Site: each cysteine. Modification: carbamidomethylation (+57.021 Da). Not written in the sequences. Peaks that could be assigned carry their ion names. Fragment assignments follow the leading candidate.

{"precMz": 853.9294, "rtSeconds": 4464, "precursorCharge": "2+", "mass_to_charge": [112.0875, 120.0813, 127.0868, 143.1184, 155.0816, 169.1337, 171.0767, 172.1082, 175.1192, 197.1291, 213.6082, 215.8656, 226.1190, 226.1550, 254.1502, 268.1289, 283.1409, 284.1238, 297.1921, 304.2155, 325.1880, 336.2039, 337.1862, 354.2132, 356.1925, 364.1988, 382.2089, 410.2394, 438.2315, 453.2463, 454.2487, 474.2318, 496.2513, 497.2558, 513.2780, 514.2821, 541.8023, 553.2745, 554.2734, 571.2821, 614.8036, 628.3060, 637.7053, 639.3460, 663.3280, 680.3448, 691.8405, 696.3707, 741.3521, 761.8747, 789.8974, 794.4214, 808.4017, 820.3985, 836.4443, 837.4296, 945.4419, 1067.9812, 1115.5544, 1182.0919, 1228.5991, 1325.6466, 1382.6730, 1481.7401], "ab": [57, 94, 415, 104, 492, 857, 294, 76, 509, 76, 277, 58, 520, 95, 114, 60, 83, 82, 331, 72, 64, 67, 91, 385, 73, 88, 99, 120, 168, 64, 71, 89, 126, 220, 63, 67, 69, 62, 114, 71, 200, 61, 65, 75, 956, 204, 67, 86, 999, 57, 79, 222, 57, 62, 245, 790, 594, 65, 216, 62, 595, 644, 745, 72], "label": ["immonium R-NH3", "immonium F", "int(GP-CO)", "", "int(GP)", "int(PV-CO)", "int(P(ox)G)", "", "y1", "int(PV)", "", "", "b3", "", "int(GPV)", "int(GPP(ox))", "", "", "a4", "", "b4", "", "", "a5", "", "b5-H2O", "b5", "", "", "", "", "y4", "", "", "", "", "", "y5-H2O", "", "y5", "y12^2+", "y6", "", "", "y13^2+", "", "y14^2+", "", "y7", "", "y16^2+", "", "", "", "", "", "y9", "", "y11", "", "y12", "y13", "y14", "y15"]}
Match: AGPVGPP(ox)GLGFP(ox)GPP(ox)GER
ID confidence: 75%
Alternative assignments: none in contention
Measured neutral mass: 1705.844 Da

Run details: The sample was prepared from Homo sapiens. Sample conditions: material: brain microvessels; extract: tryptic peptides (FASP). The protease here was trypsin. Spectra were acquired by HCD fragmentation; the instrument was Q Exactive HF.